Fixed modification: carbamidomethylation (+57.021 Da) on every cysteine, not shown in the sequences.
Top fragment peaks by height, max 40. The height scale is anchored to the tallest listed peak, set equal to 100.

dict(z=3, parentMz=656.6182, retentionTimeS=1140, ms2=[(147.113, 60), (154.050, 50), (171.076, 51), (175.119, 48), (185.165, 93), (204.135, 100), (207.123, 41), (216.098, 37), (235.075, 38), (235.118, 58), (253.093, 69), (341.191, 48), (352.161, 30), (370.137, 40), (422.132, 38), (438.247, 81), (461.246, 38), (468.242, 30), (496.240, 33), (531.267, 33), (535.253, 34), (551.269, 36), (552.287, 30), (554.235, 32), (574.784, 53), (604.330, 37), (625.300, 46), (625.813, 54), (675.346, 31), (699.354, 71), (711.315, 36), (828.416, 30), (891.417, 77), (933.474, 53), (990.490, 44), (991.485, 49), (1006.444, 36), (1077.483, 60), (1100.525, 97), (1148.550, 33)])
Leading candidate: GDNTNGCTSAGPHFNPHGK (99%)
Mods: only the fixed ones
Chemical formula: C80H118N28O29S
Calculated monoisotopic mass: 1966.8340 Da
Share of listed intensity explained: 39%
Bonds covered: 11 of 18
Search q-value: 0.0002
Peptide ends: one end was not made by the enzyme
Residues whose order the peaks leave open: G1-C7, P12-H13
Fragment assignments:
- y1, 147.113
- y2, 204.135
- y3, 341.191
- y4, 438.247
- y5, 552.287
- y6, 699.354
- y8, 933.474
- y9, 990.490
- y10^2, 531.267
- y11, 1148.550
- y11^2, 574.784
- y12^2, 625.300
- y5-NH3, 535.253
- b4-H2O, 370.137
- int(SAG), 216.098

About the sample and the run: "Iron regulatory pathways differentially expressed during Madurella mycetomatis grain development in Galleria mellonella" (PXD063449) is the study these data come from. The sample was sourced from Madurella mycetomatis. Recorded for this sample: strain: MM55; material: mycelia; treatment: iron limitation; time: 7 days; medium: iron-deplete yeast nitrogen base with glucose and glutamine, pH 6.5; extract: SDS lysate, FASP tryptic digest. Digestion: trypsin. Measured on Q Exactive (HCD).